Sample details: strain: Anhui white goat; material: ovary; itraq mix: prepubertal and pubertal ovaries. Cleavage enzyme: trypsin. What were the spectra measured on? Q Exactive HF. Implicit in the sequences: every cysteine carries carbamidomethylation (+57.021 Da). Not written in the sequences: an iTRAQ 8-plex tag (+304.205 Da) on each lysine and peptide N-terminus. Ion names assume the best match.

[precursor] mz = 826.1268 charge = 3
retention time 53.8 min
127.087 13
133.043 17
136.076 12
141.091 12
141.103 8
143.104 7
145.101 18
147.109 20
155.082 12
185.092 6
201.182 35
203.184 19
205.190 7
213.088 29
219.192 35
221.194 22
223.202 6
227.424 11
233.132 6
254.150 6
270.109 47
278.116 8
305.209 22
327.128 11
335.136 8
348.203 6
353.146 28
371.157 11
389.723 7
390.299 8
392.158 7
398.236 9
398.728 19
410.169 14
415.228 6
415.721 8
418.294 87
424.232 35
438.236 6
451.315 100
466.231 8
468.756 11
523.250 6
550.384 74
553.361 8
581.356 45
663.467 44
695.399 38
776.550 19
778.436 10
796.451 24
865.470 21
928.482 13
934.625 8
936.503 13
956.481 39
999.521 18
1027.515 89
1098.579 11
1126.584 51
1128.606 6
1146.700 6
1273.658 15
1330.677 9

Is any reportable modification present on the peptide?
None.

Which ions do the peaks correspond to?
y1+: 451.315
y2+: 550.384
y3+: 663.467
y4+: 776.550
y6+: 934.625
y8+: 1146.700
b1+: 418.294
b2+: 581.356
b3+: 695.399
b4+: 796.451
b5+: 956.481
b6+: 1027.515
b7+: 1126.584
b8+: 1273.658
b9+: 1330.677
b4-H2O+: 778.436
a1+: 390.299
a2+: 553.361
a5+: 928.482
a6+: 999.521
int(GP-CO): 127.087
int(GP): 155.082
int(PD-CO): 185.092
int(PD): 213.088
int(GPD): 270.109
int(GPDG): 327.128
int(PDGT): 371.157
imm C(cam): 133.043
imm Y: 136.076
intact tag: 305.209

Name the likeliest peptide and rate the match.
1. LYNTCAVFGPDGTLLVK: 0.99

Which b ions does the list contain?
b1, b2, b3, b4, b5, b6, b7, b8 and b9.

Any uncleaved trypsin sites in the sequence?
Missed cleavages: none.